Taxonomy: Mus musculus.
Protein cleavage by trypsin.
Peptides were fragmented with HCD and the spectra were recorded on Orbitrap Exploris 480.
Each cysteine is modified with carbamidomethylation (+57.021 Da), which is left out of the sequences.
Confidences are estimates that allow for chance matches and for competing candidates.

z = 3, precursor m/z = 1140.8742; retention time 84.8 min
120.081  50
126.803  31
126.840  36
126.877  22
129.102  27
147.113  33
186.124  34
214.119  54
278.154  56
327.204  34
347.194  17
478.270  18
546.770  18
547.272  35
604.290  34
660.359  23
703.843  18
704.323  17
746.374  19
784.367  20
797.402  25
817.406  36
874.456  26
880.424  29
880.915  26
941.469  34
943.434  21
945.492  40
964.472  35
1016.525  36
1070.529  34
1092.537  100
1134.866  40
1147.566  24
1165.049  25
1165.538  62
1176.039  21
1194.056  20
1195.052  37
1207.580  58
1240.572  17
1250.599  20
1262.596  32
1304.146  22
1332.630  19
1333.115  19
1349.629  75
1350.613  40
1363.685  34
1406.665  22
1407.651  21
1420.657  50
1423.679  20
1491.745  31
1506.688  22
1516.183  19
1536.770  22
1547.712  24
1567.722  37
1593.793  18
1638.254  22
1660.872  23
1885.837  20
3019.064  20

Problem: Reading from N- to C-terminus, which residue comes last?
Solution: Lysine, symbol K.

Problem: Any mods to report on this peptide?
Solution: No, none.

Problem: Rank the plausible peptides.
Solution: NVLPALSHSDESIQTCTFASDMAADVIAEAEK, confident

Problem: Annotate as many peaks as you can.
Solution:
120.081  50 imm F
126.803  31 none
126.840  36 none
126.877  22 none
129.102  27 y_1-H2O
147.113  33 y_1
186.124  34 a_2
214.119  54 b_2
278.154  56 none
327.204  34 b_3
347.194  17 y_3
478.270  18 b_5-NH3
546.770  18 none
547.272  35 y_5
604.290  34 none
660.359  23 y_6
703.843  18 none
704.323  17 none
746.374  19 b_14++
784.367  20 y_15++
797.402  25 none
817.406  36 none
874.456  26 y_8
880.424  29 none
880.915  26 none
941.469  34 none
943.434  21 none
945.492  40 y_9
964.472  35 none
1016.525  36 y_10
1070.529  34 none
1092.537  100 none
1134.866  40 p-H2O+++
1147.566  24 y_11
1165.049  25 none
1165.538  62 none
1176.039  21 none
1194.056  20 y_22++
1195.052  37 none
1207.580  58 none
1240.572  17 none
1250.599  20 b_12
1262.596  32 y_12
1304.146  22 none
1332.630  19 none
1333.115  19 none
1349.629  75 y_13
1350.613  40 none
1363.685  34 b_13
1406.665  22 none
1407.651  21 none
1420.657  50 y_14
1423.679  20 none
1491.745  31 b_14
1506.688  22 none
1516.183  19 none
1536.770  22 none
1547.712  24 y_29++
1567.722  37 y_15
1593.793  18 none
1638.254  22 none
1660.872  23 none
1885.837  20 none
3019.064  20 none

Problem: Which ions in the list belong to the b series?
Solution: b2, b3, b12, b13 and b14.

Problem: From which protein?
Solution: A kinase anchor protein 11 (Akap11, E9Q777), residues 1232 to 1263.

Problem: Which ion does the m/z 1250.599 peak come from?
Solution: It is b_12 at m/z 1250.599: the first 12 residues (NVLPALSHSDES), charge 1+.